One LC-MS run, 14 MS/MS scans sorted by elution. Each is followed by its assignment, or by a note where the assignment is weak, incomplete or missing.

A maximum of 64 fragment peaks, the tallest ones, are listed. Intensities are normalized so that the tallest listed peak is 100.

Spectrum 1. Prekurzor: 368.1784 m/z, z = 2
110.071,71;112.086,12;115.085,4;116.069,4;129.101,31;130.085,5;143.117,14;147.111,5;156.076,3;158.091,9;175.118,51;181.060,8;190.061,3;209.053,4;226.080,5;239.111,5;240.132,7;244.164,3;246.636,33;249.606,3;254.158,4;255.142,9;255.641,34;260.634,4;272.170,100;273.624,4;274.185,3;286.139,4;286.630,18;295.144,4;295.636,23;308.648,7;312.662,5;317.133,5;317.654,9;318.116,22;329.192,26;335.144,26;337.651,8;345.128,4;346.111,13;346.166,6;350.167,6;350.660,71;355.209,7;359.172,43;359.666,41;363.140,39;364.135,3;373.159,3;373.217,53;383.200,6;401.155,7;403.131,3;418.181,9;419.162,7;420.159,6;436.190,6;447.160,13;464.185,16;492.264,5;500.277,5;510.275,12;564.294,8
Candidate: no confident match

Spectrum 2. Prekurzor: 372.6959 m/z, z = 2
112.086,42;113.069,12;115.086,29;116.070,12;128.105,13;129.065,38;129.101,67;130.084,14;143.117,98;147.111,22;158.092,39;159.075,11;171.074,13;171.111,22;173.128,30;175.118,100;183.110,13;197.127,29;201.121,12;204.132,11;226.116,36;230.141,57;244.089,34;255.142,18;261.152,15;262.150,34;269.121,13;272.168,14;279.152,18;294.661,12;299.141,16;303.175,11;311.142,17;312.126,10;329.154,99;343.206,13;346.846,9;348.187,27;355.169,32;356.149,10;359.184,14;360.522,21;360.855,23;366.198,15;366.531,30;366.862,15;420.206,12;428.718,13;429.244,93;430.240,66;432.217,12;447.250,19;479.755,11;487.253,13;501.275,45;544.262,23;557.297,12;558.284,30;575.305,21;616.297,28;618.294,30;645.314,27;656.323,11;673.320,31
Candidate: not identified

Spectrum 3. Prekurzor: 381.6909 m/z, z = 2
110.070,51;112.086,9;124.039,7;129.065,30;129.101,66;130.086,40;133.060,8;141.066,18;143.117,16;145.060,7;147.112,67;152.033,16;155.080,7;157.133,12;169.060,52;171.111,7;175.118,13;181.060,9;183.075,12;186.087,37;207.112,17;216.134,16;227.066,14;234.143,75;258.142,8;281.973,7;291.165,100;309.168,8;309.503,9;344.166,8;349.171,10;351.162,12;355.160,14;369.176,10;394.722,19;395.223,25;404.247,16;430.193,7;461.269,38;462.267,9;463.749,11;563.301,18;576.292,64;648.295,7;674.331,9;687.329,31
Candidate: no reliable match

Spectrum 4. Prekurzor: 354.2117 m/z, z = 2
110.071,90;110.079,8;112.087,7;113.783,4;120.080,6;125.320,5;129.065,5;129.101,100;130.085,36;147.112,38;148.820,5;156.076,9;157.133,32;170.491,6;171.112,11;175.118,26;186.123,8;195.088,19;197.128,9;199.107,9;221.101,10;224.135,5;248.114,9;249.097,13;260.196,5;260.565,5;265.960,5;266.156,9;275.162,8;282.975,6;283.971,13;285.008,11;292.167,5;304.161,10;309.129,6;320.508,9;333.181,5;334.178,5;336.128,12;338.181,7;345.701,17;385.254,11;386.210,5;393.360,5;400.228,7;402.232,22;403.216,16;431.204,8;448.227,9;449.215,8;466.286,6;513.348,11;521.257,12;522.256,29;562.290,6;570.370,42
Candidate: not identified

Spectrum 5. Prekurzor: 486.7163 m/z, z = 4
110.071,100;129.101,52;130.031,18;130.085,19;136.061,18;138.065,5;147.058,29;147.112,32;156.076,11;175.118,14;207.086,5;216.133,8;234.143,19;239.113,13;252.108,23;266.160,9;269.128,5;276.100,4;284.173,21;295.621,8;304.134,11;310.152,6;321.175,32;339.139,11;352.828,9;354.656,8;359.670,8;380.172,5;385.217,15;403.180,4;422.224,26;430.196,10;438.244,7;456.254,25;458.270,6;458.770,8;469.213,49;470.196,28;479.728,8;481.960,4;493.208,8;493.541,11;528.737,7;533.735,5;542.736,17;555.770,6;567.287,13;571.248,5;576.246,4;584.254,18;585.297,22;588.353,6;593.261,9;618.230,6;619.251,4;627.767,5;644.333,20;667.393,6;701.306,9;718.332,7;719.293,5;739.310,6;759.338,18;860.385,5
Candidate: no peptide assigned

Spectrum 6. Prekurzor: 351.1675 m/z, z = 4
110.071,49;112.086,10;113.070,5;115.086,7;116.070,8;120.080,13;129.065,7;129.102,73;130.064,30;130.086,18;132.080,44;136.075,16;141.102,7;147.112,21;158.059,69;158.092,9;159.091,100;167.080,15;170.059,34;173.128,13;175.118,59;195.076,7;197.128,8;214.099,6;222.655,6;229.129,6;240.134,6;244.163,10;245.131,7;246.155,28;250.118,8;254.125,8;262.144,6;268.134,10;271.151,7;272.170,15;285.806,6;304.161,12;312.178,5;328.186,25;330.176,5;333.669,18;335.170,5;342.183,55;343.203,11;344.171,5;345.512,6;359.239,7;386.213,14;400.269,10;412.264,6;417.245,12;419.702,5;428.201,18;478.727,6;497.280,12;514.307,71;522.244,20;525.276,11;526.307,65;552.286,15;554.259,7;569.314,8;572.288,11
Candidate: QMVSTHEERER
Confidence: 0.70
Next best: none of these (0.30)
Matched peaks:
- y1, 175.118
- y2, 304.161
- y6++, 428.201
- y6+++, 285.806
- y7++, 478.727
- y8++, 522.244
- y1-NH3, 158.092
- immonium H, 110.071
- immonium R-NH3, 112.086

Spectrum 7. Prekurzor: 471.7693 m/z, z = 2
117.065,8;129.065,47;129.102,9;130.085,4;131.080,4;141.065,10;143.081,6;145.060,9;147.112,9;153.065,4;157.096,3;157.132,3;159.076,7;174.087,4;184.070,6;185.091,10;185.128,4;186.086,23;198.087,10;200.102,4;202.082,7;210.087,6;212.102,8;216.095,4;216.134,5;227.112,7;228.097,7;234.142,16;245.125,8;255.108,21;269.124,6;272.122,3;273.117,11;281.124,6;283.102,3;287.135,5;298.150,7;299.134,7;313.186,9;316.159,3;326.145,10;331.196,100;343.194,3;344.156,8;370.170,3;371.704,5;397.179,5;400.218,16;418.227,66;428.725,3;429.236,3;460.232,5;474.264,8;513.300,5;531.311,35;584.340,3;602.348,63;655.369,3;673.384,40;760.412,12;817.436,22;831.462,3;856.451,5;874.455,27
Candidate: no confident match

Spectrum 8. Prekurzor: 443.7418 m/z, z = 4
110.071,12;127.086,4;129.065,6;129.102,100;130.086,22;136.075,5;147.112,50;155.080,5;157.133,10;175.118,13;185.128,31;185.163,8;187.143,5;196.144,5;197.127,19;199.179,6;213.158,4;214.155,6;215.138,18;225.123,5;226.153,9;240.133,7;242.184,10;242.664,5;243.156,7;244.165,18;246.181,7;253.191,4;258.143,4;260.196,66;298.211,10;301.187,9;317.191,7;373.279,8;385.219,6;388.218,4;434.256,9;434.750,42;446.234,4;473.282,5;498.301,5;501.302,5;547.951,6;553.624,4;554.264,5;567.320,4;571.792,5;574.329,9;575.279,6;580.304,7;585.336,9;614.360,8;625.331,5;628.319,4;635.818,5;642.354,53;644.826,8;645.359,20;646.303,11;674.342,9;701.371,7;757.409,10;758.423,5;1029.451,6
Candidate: none found

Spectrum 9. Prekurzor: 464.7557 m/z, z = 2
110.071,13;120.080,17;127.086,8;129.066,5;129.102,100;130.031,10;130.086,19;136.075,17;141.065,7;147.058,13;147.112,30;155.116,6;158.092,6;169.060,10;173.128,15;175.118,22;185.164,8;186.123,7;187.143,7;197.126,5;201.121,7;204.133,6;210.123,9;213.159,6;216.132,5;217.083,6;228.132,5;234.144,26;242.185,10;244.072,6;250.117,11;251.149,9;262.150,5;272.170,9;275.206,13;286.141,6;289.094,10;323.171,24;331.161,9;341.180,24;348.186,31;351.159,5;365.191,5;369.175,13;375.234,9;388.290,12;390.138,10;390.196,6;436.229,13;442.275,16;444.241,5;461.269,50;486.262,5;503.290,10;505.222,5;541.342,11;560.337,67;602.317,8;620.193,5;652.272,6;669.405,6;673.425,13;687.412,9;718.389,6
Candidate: not identified

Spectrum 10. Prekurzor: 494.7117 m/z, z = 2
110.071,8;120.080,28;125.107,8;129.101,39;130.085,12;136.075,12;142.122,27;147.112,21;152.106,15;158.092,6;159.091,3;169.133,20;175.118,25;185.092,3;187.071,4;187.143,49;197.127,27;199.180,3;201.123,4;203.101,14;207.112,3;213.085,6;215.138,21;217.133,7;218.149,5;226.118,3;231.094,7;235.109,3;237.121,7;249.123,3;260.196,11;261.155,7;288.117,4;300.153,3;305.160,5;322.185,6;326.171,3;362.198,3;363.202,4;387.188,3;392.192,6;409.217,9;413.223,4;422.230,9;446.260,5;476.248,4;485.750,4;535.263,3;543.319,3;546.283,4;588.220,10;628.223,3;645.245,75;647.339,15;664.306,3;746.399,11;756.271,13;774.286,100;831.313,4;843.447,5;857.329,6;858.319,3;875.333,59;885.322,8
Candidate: not identified

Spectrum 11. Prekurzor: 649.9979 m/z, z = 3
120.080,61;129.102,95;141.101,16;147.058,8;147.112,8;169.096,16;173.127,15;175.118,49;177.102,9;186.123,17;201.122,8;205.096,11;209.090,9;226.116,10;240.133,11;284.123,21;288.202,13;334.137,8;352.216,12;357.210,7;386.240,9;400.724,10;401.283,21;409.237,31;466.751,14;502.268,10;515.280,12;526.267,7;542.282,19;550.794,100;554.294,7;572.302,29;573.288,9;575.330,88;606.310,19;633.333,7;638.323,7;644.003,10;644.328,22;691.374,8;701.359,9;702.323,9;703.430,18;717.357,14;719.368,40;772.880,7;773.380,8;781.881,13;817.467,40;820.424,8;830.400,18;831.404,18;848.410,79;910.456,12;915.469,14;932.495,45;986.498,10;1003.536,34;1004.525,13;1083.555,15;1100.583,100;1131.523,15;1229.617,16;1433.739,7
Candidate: KGTVEGFEPADNKC[+71.0371]LLR
Confidence: 0.90
Matched peaks:
- y1, 175.118
- y2, 288.202
- y3, 401.283
- y4, 575.330
- y5, 703.430
- y5++, 352.216
- y6, 817.467
- y6++, 409.237
- y7, 932.495
- y7++, 466.751
- y8, 1003.536
- y8++, 502.268
- y9, 1100.583
- y9++, 550.794
- y10, 1229.617
- y12++, 717.357
- y13++, 781.881
- y16++, 910.456
- b2, 186.123
- b4, 386.240
- b5, 515.280
- b6, 572.302
- b7, 719.368
- b8, 848.410
- b11, 1131.523
- y6-NH3++, 400.724
- y7-NH3, 915.469
- y8-NH3, 986.498
- y9-NH3, 1083.555
- y9-NH3++, 542.282
- y10-H2O++, 606.310
- y13-H2O++, 772.880
- b2-NH3, 169.096
- b6-H2O, 554.294
- b7-H2O, 701.359
- b8-H2O, 830.400
- a7, 691.374
- precursor-H2O+++, 644.003
- precursor-NH3+++, 644.328
- internal TV-CO, 173.127
- internal GF-CO, 177.102
- internal TV, 201.122
- internal GF, 205.096
- internal PAD, 284.123
- internal EGF, 334.137
- immonium F, 120.080
- y13-H2O++ M+1, 773.380
- b8-H2O M+1, 831.404

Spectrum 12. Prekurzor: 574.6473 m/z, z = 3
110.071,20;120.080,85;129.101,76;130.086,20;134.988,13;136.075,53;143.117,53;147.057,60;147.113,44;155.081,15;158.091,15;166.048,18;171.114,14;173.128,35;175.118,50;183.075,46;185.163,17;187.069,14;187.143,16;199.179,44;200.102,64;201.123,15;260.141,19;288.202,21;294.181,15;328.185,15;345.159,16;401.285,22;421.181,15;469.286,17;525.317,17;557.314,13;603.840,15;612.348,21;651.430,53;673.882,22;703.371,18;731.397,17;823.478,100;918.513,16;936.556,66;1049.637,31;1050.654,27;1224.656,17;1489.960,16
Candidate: AQEGLC[+71.0371]LIGDHLLLR
Confidence: 0.90
Matched peaks:
- y1, 175.118
- y2, 288.202
- y3, 401.285
- y5, 651.430
- y7, 823.478
- y8, 936.556
- y9, 1049.637
- y9++, 525.317
- y10++, 612.348
- b2, 200.102
- y1-NH3, 158.091
- y10-NH3++, 603.840
- b2-NH3, 183.075
- internal GLC[+71.0371], 345.159
- immonium H, 110.071

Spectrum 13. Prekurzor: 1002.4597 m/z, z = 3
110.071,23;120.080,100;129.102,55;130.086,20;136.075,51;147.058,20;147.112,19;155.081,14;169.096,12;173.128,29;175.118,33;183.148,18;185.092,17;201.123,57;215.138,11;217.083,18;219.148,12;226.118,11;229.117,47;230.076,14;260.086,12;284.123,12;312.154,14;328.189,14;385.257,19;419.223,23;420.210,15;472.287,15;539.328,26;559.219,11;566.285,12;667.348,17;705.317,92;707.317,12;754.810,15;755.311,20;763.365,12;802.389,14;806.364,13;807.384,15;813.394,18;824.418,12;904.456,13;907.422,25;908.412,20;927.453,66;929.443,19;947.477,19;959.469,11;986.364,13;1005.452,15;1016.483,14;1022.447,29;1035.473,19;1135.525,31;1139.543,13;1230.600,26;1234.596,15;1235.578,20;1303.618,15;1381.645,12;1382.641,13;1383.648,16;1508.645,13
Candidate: no peptide assigned

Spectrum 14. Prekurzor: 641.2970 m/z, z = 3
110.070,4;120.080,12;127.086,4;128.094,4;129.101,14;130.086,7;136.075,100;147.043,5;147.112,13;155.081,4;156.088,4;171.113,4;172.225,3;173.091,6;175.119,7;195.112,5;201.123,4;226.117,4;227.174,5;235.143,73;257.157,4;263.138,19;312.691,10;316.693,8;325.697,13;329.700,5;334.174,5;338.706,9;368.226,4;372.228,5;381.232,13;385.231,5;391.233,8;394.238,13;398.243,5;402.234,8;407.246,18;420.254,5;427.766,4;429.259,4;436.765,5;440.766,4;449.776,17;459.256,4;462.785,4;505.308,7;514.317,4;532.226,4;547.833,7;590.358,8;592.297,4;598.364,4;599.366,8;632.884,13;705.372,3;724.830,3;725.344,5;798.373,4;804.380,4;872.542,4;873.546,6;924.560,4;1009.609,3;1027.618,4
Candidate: unassigned

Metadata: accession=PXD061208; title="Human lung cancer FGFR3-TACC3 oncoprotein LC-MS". Species: Homo sapiens. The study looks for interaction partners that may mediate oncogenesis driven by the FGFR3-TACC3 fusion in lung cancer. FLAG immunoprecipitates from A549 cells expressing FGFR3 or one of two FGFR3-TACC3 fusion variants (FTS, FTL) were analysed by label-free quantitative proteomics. Conditions of this sample: strain: A549; material: cell lysate immunoprecipitate; extract: anti-FLAG immunoprecipitation. Digestion: trypsin. Instrument: Orbitrap Exploris 480, HCD.